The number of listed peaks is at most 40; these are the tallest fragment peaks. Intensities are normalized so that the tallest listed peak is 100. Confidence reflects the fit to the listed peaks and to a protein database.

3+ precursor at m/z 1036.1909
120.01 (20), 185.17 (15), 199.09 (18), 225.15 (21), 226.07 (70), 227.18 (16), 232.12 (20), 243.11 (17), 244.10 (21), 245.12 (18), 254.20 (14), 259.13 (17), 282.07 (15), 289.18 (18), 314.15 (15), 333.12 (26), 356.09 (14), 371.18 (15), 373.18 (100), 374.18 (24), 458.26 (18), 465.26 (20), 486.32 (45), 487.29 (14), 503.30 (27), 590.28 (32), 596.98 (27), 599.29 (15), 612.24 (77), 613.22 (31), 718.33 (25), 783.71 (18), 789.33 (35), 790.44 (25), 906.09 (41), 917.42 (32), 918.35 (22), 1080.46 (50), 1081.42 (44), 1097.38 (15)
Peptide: [Glu->pyro-Glu]-ELGSNEPFQLLETTPQFIYQAQSGLTGR
Match probability: 65%
Also possible: nothing close
Peaks accounted for: 120.01 (imm(F)), 185.17 (b4++), 225.15 (b2), 232.12 (y2), 254.20 (a3), 282.07 (b3), 333.12 (y3), 465.26 (b5-H2O), 503.30 (y5), 590.28 (y6), 612.24 (b6), 613.22 (b6 isotope), 718.33 (y7), 783.71 (y14++), 789.33 (y8), 917.42 (y9), 918.35 (y9 isotope), 1080.46 (y10), 1097.38 (b10)

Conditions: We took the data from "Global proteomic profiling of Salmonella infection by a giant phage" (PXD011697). Sample organism: Salmonella phage SPN3US. The protease used was trypsin. Instrument = Orbitrap Fusion Lumos. Fragment tolerance: 0.5 m/z.